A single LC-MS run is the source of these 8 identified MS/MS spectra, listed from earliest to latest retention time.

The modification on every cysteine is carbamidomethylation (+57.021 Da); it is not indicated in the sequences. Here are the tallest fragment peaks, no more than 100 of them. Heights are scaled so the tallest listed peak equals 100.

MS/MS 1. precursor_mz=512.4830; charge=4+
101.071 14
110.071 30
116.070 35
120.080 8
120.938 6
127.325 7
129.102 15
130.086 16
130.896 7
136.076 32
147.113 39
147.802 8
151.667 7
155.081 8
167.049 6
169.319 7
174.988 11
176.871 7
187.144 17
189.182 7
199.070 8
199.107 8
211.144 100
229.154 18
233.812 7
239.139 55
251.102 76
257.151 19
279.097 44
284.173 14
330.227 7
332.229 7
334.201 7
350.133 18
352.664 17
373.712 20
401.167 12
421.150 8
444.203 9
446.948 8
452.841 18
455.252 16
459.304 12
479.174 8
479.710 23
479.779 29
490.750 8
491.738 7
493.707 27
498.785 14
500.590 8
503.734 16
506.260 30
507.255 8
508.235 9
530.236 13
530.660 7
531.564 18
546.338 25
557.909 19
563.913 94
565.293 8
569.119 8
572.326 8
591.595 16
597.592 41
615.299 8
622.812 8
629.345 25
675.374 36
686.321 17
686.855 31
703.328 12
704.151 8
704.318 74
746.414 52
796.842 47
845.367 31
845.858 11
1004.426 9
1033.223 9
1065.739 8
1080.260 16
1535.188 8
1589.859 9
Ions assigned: 147.113 y1, 284.173 y2, 444.203 y3, 704.318 y5, 352.664 y5²⁺, 1004.426 y8, 796.842 y14²⁺, 531.564 y14³⁺, 845.367 y15²⁺, 563.913 y15³⁺, 597.592 y16³⁺, 257.151 b2, 455.252 b4, 129.102 y1-H2O, 130.086 y1-NH3, 493.707 y8-H2O²⁺, 239.139 b2-H2O, 116.070 a1, 229.154 a2, 101.071 imm Q, 110.071 imm H, 136.076 imm Y
Call: (+42.01)-TLTPGGHAEHDGQPYCHK (prob. 0.90)
Formula: C87H127N27O29S; Explained intensity: 40%; Precursor neutral mass: 2045.903 Da

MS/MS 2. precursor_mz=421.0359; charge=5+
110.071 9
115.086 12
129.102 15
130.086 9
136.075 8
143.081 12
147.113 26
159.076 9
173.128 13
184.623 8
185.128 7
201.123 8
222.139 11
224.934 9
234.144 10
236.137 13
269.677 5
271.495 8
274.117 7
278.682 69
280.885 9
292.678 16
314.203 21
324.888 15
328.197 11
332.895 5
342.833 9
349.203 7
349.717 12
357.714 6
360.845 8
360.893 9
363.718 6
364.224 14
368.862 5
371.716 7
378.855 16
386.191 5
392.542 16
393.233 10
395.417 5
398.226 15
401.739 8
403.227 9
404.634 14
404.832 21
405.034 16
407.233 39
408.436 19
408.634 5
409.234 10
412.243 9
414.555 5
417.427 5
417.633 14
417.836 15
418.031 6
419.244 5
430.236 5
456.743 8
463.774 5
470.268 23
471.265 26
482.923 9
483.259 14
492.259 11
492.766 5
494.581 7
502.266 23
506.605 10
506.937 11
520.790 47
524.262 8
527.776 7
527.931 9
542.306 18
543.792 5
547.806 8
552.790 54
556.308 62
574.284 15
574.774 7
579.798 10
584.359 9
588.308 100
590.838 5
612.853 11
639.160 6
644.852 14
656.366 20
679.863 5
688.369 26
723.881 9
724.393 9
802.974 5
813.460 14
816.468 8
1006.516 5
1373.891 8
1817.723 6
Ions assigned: 147.113 y1, 502.266 y7²⁺, 552.790 y8²⁺, 368.862 y8³⁺, 588.308 y9²⁺, 392.542 y9³⁺, 644.852 y10²⁺, 430.236 y10³⁺, 688.369 y11²⁺, 723.881 y12²⁺, 482.923 y12³⁺, 506.605 y13³⁺, 471.265 b4, 236.137 b4²⁺, 292.678 b5²⁺, 328.197 b6²⁺, 363.718 b7²⁺, 813.460 b8, 407.233 b8²⁺, 463.774 b9²⁺, 129.102 y1-H2O, 130.086 y1-NH3, 470.268 y7-CH4SO²⁺, 520.790 y8-CH4SO²⁺, 543.792 y8-H2O²⁺, 556.308 y9-CH4SO²⁺, 579.798 y9-NH3²⁺, 612.853 y10-CH4SO²⁺, 656.366 y11-CH4SO²⁺, 398.226 b8-H2O²⁺, 417.427 precursor-H2O⁵⁺, 417.633 precursor-NH3⁵⁺, 110.071 imm H, 136.075 imm Y, 417.836 precursor-NH3⁵⁺ iso1, 483.259 y12³⁺ iso1, 506.937 y13³⁺ iso1
Call: RKGEIAASIATHM(+15.99)RPYRK (prob. 0.99)
Formula: C90H153N31O25S; Explained intensity: 53%; Precursor neutral mass: 2100.143 Da

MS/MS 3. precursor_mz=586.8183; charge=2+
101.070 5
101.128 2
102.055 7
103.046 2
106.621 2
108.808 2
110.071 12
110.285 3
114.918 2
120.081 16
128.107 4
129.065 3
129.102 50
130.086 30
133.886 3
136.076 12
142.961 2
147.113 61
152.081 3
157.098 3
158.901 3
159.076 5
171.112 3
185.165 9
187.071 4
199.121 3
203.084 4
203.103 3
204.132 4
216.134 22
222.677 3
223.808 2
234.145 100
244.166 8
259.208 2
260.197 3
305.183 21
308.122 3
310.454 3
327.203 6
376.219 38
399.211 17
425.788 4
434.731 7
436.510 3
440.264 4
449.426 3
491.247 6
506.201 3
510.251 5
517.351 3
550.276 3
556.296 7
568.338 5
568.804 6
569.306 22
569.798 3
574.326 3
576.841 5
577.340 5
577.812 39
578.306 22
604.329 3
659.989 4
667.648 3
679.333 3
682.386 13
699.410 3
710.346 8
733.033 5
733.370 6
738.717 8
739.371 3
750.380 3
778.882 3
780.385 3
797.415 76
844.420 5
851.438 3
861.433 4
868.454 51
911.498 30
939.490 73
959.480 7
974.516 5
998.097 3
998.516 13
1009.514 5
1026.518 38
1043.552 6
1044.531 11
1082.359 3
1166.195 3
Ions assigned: 147.113 y1, 234.145 y2, 305.183 y3, 376.219 y4, 491.247 y5, 604.329 y6, 733.370 y7, 861.433 y8, 974.516 y9, 199.121 b1, 440.264 b3, 569.306 b4, 682.386 b5, 797.415 b6, 399.211 b6²⁺, 868.454 b7, 434.731 b7²⁺, 939.490 b8, 1026.518 b9, 129.102 y1-H2O, 130.086 y1-NH3, 216.134 y2-H2O, 780.385 b6-NH3, 911.498 a8, 577.812 precursor-H2O²⁺, 578.306 precursor-NH3²⁺, 159.076 int(AS), 187.071 int(DA), 101.070 imm Q, 102.055 imm E
Call: (+42.01)-RLQELDAASK (prob. 0.99)
Formula: C49H85N15O18; Explained intensity: 72%; Precursor neutral mass: 1171.622 Da

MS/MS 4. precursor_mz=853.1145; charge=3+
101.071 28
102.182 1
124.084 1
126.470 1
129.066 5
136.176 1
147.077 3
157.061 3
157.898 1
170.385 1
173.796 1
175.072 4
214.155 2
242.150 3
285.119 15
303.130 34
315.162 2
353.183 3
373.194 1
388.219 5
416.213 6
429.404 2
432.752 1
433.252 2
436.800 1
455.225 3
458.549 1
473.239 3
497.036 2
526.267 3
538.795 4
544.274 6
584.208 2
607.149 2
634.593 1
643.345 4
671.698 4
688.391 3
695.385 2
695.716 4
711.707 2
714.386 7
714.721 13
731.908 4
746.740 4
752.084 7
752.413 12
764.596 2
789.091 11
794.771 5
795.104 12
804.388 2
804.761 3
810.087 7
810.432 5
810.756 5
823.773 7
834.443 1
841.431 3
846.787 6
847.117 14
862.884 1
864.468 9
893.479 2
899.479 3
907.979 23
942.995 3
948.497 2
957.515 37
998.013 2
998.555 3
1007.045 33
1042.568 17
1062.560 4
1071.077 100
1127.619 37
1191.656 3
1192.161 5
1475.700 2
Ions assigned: 432.752 y6²⁺, 538.795 y8²⁺, 688.391 y11²⁺, 731.908 y12²⁺, 864.468 y14²⁺, 907.979 y15²⁺, 957.515 y16²⁺, 1007.045 y17²⁺, 1042.568 y18²⁺, 1071.077 y19²⁺, 1127.619 y20²⁺, 752.084 y20³⁺, 1191.656 y21²⁺, 794.771 y21³⁺, 175.072 b2, 303.130 b3, 416.213 b4, 473.239 b5, 544.274 b6, 643.345 b7, 899.479 y15-NH3²⁺, 1062.560 y19-NH3²⁺, 157.061 b2-H2O, 285.119 b3-H2O, 455.225 b5-H2O, 526.267 b6-H2O, 948.497 b10-H2O, 147.077 a2, 388.219 a4, 846.787 precursor-H2O³⁺, 847.117 precursor-NH3³⁺, 129.066 int(GA), 214.155 int(QI-CO), 242.150 int(QI), 101.071 imm Q, 433.252 y6²⁺ iso1, 752.413 y20³⁺ iso1, 795.104 y21³⁺ iso1, 1192.161 y21²⁺ iso1
Call: SSQIGAVVSHQSSVIPDREYLRK with an M+1 precursor (prob. 0.90)
Formula: C110H182N34O36; Explained intensity: 80%; Precursor neutral mass: 2556.322 Da (M+1 peak)

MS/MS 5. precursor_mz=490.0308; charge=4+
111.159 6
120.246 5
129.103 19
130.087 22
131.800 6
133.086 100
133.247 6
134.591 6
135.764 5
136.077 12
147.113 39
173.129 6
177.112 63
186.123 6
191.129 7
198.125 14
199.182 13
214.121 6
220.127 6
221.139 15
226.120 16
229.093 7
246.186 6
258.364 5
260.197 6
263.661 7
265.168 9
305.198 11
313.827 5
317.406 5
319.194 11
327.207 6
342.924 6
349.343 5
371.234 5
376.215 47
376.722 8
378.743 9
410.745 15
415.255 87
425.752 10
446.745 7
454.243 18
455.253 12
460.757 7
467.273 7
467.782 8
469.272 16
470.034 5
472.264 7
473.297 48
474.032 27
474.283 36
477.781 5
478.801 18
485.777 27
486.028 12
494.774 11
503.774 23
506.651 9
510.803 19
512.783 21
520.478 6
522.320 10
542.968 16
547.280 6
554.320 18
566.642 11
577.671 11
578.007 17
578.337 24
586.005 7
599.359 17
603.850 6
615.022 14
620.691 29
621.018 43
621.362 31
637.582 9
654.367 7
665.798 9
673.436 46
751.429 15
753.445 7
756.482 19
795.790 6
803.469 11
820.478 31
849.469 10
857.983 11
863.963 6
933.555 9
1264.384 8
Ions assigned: 147.113 y1, 260.197 y2, 673.436 y6, 820.478 y7, 410.745 y7²⁺, 933.555 y8, 467.273 y8²⁺, 510.803 y9²⁺, 554.320 y10²⁺, 603.850 y11²⁺, 578.007 y16³⁺, 620.691 y17³⁺, 226.120 b2, 220.127 b4²⁺, 319.194 b6²⁺, 751.429 b7, 376.215 b7²⁺, 425.752 b8²⁺, 469.272 b9²⁺, 512.783 b10²⁺, 542.968 b15³⁺, 849.469 b16²⁺, 566.642 b16³⁺, 129.103 y1-H2O, 130.087 y1-NH3, 756.482 y7-CH4SO, 378.743 y7-CH4SO²⁺, 478.801 y9-CH4SO²⁺, 522.320 y10-CH4SO²⁺, 857.983 y16-NH3²⁺, 460.757 b9-NH3²⁺, 503.774 b10-H2O²⁺, 198.125 a2, 474.032 precursor-CH4SO⁴⁺, 485.777 precursor-NH3⁴⁺, 474.283 precursor-CH4SO⁴⁺ iso1, 486.028 precursor-NH3⁴⁺ iso1, 578.337 y16³⁺ iso1
Call: PQGRVVNVSSIM(+15.99)SVRALK (prob. 0.99)
Formula: C83H149N27O25S; Explained intensity: 48%; Precursor neutral mass: 1956.094 Da

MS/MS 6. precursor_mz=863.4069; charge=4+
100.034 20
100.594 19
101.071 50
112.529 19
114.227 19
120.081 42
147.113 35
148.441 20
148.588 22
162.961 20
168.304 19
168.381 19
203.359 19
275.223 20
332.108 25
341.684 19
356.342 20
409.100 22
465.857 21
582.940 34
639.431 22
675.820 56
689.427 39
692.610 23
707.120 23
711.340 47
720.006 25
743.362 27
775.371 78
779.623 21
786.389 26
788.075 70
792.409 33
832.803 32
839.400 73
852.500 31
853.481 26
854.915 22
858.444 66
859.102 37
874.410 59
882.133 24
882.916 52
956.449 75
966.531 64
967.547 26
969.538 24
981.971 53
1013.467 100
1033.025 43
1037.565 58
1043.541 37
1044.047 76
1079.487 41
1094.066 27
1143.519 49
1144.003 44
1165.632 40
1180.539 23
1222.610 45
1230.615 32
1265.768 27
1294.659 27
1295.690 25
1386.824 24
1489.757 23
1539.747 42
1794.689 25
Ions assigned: 147.113 y1, 689.427 y6, 852.500 y7, 966.531 y8, 1037.565 y9, 1165.632 y10, 1294.659 y11, 1539.747 y13, 675.820 b10²⁺, 711.340 b11²⁺, 775.371 b12²⁺, 839.400 b13²⁺, 882.916 b14²⁺, 956.449 b15²⁺, 1013.467 b16²⁺, 1143.519 b18²⁺, 874.410 b14-NH3²⁺, 101.071 imm Q, 120.081 imm F
Call: RM(+15.99)YEQQRDNLAQQSFNMEQANYTIQSLK (prob. 0.90)
Formula: C145H228N44O50S2; Explained intensity: 42%; Precursor neutral mass: 3449.598 Da

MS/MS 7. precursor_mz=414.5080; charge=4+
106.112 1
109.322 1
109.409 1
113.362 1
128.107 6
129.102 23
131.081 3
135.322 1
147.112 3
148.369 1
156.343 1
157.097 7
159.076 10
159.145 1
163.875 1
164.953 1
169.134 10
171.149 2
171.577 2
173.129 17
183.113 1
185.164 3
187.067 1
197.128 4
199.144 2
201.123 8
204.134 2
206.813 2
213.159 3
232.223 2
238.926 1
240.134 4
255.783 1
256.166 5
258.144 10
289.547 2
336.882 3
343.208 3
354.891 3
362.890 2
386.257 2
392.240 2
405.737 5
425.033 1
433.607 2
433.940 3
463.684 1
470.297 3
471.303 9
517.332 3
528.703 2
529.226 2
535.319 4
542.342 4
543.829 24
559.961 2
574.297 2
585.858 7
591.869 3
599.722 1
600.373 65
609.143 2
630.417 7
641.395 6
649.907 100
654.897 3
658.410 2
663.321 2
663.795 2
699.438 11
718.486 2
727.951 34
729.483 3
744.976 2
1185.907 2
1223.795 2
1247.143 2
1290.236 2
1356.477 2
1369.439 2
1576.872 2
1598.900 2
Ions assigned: 147.112 y1, 471.303 y4, 542.342 y5, 392.240 y7²⁺, 470.297 y8²⁺, 543.829 y9²⁺, 362.890 y9³⁺, 600.373 y10²⁺, 649.907 y11²⁺, 433.607 y11³⁺, 699.438 y12²⁺, 727.951 y13²⁺, 201.123 b2, 258.144 b3, 129.102 y1-H2O, 535.319 y9-NH3²⁺, 183.113 b2-H2O, 240.134 b3-H2O, 173.129 a2, 131.081 int(TG-CO), 157.097 int(GV), 159.076 int(TG), 171.149 int(VV-CO), 185.164 int(VL-CO), 199.144 int(VV), 213.159 int(VL), 256.166 int(GVV)
Call: VTGVVLFRQLAPRAK (prob. 0.99)
Formula: C76H131N23O18; Explained intensity: 74%; Precursor neutral mass: 1654.003 Da

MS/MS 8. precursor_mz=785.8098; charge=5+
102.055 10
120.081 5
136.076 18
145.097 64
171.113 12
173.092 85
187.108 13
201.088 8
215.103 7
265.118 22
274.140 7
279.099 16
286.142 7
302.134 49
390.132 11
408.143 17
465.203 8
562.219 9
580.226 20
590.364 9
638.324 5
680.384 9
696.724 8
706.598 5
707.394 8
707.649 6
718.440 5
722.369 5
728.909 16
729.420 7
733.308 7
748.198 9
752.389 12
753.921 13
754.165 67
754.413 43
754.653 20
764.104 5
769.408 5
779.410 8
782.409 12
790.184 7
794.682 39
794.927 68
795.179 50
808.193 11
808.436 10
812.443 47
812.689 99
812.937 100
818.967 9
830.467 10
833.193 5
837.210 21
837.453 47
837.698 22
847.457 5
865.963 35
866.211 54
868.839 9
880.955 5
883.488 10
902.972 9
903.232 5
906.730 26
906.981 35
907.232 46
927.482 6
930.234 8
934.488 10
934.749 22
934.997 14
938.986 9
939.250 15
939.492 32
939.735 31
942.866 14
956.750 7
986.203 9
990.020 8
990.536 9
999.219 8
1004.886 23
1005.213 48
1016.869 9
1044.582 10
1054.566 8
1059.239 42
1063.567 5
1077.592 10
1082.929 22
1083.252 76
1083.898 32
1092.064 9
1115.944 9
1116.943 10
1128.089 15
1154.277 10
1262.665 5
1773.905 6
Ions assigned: 590.364 y5, 729.420 y19³⁺, 830.467 y21³⁺, 942.866 y24³⁺, 1004.886 y26³⁺, 1059.239 y27³⁺, 1082.929 y28³⁺, 1115.944 y29³⁺, 1154.277 y30³⁺, 173.092 b2, 302.134 b3, 465.203 b4, 580.226 b5, 837.453 y7-H2O, 562.219 b5-H2O, 145.097 a2, 274.140 a3, 782.409 precursor-NH3⁵⁺, 286.142 int(DVA), 390.132 int(EYD-H2O), 408.143 int(EYD), 102.055 imm E, 120.081 imm F, 136.076 imm Y, 1005.213 y26³⁺ iso1
Call: TAEYDVAYGESHLFRVPSYQALLRGVFHQTVSRK (prob. 0.90)
Formula: C178H270N50O51; Explained intensity: 28%; Precursor neutral mass: 3924.013 Da

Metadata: The specimen is from Homo sapiens. Enzymatic digestion was performed using trypsin. Fragmentation mode: HCD.